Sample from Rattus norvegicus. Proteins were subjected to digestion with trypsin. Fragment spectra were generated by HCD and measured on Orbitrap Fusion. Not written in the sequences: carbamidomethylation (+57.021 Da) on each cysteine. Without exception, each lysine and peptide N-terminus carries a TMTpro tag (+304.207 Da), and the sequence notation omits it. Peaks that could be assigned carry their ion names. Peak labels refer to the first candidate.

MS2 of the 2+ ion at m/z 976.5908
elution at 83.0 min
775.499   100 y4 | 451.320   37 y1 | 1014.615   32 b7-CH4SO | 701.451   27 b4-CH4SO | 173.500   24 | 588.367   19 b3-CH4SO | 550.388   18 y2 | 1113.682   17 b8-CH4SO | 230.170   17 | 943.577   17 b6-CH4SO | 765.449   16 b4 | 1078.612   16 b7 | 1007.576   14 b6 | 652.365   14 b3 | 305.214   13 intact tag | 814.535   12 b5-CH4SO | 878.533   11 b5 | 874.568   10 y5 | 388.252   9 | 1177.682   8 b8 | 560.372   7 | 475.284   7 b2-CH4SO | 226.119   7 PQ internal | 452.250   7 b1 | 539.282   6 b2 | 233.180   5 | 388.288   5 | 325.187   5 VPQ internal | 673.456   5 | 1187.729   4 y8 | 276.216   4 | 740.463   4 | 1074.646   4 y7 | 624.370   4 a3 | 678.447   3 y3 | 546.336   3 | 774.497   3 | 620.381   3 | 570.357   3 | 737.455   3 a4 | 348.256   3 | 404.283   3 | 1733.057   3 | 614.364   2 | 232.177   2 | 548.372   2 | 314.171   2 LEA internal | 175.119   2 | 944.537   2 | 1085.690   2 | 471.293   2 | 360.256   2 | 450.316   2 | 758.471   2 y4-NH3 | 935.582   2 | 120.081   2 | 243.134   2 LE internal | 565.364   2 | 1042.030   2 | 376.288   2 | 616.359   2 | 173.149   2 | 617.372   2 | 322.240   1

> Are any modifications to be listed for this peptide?
Yes, this peptide carries oxidation on M1.

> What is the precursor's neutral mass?
1951.167 Da [(m/z − 1.00728) × 2].

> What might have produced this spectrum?
M[+15.9949]SLILEAVPQVK, probability 99%

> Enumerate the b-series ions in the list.
b1, b2, b3, b4, b5, b6, b7 and b8.

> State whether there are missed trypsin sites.
Zero missed sites.